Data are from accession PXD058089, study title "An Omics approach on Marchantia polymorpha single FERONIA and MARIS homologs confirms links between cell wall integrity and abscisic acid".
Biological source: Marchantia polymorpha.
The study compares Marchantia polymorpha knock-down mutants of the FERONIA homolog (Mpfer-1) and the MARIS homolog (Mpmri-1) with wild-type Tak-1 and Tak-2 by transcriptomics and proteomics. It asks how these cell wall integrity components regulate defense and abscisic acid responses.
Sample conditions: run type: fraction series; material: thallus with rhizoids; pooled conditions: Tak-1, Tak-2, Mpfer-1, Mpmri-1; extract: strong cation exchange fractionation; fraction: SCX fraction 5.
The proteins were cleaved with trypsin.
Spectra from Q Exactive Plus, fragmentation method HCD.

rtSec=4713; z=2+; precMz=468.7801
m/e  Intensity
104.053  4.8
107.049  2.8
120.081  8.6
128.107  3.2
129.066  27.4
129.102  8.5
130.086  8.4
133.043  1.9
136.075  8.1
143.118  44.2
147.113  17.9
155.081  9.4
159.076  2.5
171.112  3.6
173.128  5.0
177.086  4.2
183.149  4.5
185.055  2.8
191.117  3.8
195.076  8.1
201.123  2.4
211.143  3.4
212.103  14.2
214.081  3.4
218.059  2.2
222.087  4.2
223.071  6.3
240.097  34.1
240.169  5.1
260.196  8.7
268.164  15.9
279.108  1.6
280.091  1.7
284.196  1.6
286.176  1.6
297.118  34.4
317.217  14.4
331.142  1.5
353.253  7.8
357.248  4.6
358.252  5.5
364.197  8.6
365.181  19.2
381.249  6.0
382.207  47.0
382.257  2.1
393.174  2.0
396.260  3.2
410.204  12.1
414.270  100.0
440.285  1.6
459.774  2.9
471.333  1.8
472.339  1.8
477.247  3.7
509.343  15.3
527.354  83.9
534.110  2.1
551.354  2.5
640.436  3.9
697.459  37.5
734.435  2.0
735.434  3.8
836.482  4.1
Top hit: (pyro)-QQGILPGIK
Posterior probability: 0.99
Bonds covered: 7 of 8 | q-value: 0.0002 | From protein: Fructose-bisphosphate aldolase (AXG93_684s1190, A0A176W6T7) | Position in protein: 174-182 | Order not fixed by the main ion series: Q1-Q2
Matched peaks: y1-18 at 129.10, y1-17 at 130.09, int. GI-28 at 143.12, y1 at 147.11, int. PG at 155.08, int. GI at 171.11, int. LP-28 at 183.15, int. LP at 211.14, a2 at 212.10, b2-18 at 222.09, b2-17 at 223.07, b2 at 240.10, y2 at 260.20, int. LPG at 268.16, b3-18 at 279.11, b3-17 at 280.09, int. GIL at 284.20, b3 at 297.12, y3 at 317.22, int. GILP at 381.25, a4 at 382.21, b4-17 at 393.17, y4-18 at 396.26, b4 at 410.20, y4 at 414.27, parent-18^2 at 459.77, y5 at 527.35, y6 at 640.44, y7 at 697.46